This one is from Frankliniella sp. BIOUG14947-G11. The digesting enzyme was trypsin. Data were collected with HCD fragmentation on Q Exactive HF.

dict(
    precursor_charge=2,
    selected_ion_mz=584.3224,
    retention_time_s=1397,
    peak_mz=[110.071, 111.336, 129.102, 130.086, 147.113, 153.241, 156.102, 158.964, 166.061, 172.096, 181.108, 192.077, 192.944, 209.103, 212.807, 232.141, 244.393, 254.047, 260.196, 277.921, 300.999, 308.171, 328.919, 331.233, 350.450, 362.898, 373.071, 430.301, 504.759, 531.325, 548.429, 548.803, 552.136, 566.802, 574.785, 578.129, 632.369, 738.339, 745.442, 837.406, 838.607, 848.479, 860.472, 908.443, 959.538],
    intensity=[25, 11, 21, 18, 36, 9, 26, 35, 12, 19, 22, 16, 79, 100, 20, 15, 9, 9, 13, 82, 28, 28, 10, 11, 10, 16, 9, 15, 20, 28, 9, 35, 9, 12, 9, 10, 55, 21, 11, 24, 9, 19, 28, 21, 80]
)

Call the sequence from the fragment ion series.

Precursor m/z 584.3224 at 2+ works out to 1166.630 Da neutral mass.

The y ladder begins at 19.018 (water plus a proton) and is read from the C-terminus:
y1 147.113: +128.095 = K
y2 260.196: +113.083 = L/I
y3 331.233: +71.037 = A
y4 430.301: +99.068 = V
y6 745.442: +315.141 = a gap consistent with E + W
y7 860.472: +115.030 = D
y8 959.538: +99.066 = V
MH+ minus the last y ion: 208.10 = a gap consistent with A + H

Reading the b ions from the N-terminus, with a proton (1.007) as the start:
b2 209.103: +208.096 = a gap consistent with A + H
b3 308.171: +99.068 = V
b 738.339: +430.168 = residues not identified by this step
b 837.406: +99.067 = V
b 908.443: +71.037 = A
Spacing between the final b ion and MH+ minus water: 241.18 = a gap consistent with K + L/I

These steps get as far as {208.096}VD{315.141}VALK, leaving the gaps open. L is written for L/I.

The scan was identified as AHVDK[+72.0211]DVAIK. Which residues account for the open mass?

208.096: AH, 208.096 by calculation
315.141: K[+72.0211]D, 315.143 by calculation
The peptide's calculated mass is 1166.630 Da.

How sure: 90%
Fragment annotation: 110.071 [imm. H]; 129.102 [y1-H2O]; 130.086 [y1-NH3]; 147.113 [y1]; 181.108 [a2]; 209.103 [b2]; 260.196 [y2]; 308.171 [b3]; 331.233 [y3]; 430.301 [y4]; 548.803 [y9 2+]; 738.339 [b6]; 745.442 [y6]; 837.406 [b7]; 860.472 [y7]; 908.443 [b8]; 959.538 [y8]